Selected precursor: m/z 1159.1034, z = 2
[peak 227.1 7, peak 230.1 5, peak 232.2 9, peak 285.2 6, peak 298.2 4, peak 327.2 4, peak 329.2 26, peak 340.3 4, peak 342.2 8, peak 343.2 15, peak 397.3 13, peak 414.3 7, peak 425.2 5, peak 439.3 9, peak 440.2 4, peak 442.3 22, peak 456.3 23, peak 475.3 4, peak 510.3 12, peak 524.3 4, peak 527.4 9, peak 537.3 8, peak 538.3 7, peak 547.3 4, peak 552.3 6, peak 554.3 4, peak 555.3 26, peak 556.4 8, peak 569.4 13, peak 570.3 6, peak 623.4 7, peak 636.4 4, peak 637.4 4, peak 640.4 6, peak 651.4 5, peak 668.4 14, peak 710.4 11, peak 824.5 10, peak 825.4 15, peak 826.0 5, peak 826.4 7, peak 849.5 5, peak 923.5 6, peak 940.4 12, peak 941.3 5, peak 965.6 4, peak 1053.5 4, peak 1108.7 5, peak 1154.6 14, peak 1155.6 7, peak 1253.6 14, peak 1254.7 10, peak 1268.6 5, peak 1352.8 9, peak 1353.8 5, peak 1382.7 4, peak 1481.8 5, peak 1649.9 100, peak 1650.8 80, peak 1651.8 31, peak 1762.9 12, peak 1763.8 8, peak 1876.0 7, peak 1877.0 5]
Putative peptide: VNDILLPAEVVTIDDYSLDGR
Confidence in the match: 0.99
Mods: none; Formula: C102H165N25O36; Calculated monoisotopic mass: 2316.1849 Da; Explained intensity: 66%; Source protein: Uncharacterized protein (Nmar_1676, A9A2P5); Residues: 253-273; Protein's organism: Nitrosopumilus maritimus; Residues whose order the peaks leave open: V1-D3, P7-A8, S17-D19, G20-R21
Fragment annotation: y2+ (232.2) | y5+ (547.3) | y6+ (710.4) | y7+ (825.4) | y8+ (940.4) | y9+ (1053.5) | y10+ (1154.6) | y11+ (1253.6) | y12+ (1352.8) | y13+ (1481.8) | y15+ (1649.9) | y16+ (1762.9) | y17+ (1876.0) | b3+ (329.2) | b4+ (442.3) | b5+ (555.3) | b6+ (668.4) | b9+ (965.6) | y8-NH3+ (923.5) | b4-NH3+ (425.2) | b5-H2O+ (537.3) | b6-NH3+ (651.4) | a4+ (414.3) | a5+ (527.4) | a6+ (640.4) | b5+ isotope (556.4) | y8+ isotope (941.3) | y10+ isotope (1155.6) | y11+ isotope (1254.7) | y12+ isotope (1353.8) | y15+ isotope (1650.8) | y16+ isotope (1763.8) | y17+ isotope (1877.0)

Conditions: The biological source of the sample is Nitrosopumilus maritimus SCM1. Experimental condition: strain: SCM1; material: whole cells; medium: trace metal clean medium with 1 mM ammonia. Digest: trypsin. Instrument | Orbitrap Fusion. The fragment scans are low resolution (about ±0.5 m/z).